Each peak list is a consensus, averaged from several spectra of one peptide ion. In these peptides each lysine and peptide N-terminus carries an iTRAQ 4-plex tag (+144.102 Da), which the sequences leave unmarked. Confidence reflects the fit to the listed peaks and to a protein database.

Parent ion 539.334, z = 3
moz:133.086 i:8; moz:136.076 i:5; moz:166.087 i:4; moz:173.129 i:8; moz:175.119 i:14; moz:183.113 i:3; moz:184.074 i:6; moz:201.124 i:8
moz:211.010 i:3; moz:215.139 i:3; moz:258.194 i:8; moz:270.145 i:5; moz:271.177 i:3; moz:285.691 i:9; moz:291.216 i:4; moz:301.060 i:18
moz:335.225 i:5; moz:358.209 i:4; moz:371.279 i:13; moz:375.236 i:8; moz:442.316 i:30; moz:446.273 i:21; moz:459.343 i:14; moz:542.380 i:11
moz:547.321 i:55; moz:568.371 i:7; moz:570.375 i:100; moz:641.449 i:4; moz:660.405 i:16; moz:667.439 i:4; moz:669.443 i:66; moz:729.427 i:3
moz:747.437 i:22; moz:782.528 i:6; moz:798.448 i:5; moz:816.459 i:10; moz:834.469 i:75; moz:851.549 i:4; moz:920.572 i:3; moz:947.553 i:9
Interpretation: LIAQVISSLTASLR
How sure: 0.99
Modifications: only the fixed ones; Formula: C69[13C]3H130N19[15N]O21; Calculated monoisotopic mass: 1614.9790 Da; Residues the ladder does not order: S12-L13
Annotation: 175.12 y(1) +R | 375.24 y(3) +SL | 446.27 y(4) +A | 547.32 y(5) +T | 660.41 y(6) +L | 747.44 y(7) +S | 834.47 y(8) +S | 947.55 y(9) +I | 258.19 b(1) +L | 371.28 b(2) +I | 442.32 b(3) +A | 570.38 b(4) +Q | 669.44 b(5) +V | 782.53 b(6) +I | 271.18 y(2)-NH3 | 358.21 y(3)-NH3 | 729.43 y(7)-H2O | 816.46 y(8)-H2O | 851.55 b(7)-H2O | 542.38 a(4) | 641.45 a(5) | 173.13 internal IS-CO | 183.11 internal IS-H2O | 201.12 internal IS | 215.14 internal LT

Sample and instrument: Species of origin: Plasmodium falciparum. Fragmented by HCD.